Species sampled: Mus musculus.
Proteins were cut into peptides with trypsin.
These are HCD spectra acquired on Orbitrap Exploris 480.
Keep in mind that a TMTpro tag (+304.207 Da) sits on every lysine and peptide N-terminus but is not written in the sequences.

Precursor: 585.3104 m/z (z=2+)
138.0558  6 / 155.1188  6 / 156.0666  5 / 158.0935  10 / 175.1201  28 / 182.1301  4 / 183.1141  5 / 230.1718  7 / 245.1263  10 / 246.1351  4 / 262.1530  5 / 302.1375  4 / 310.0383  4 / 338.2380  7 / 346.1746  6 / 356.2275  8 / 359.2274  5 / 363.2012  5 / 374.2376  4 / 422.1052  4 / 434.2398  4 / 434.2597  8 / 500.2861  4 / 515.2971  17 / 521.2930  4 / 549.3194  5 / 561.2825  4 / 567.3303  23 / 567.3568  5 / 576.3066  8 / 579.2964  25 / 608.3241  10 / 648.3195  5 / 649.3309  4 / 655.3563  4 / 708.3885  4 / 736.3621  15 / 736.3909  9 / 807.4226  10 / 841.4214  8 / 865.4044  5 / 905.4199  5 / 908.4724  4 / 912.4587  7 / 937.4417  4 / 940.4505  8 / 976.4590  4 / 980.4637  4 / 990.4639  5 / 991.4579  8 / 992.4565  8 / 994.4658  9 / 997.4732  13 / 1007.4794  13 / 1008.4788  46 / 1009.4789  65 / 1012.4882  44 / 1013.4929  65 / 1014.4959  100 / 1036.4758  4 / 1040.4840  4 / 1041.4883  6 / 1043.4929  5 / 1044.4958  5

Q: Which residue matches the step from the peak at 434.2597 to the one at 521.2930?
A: Delta = 87.0333; match: serine (S) (residue mass 87.0320).

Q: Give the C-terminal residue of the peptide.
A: Arginine, written R.

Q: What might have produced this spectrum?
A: {"ESSQATSR": "almost certain"}

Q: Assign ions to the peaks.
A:
158.0935 y1-NH3
175.1201 y1
245.1263 y2-NH3
262.1530 y2
346.1746 y3-NH3
363.2012 y3
434.2398 y4
434.2597 b1
521.2930 b2
576.3066 p-H2O++
608.3241 b3
649.3309 y6
708.3885 a4
736.3621 y7
736.3909 b4
807.4226 b5
908.4724 b6

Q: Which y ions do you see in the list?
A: y1, y2, y3, y4, y6 and y7.

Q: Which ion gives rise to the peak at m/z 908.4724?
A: The peak at m/z 908.4724 comes from b6, that is, the first 6 residues (ESSQAT), charge 1+.

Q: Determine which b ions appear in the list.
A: b1, b2, b3, b4, b5 and b6.

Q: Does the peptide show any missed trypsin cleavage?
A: None were missed.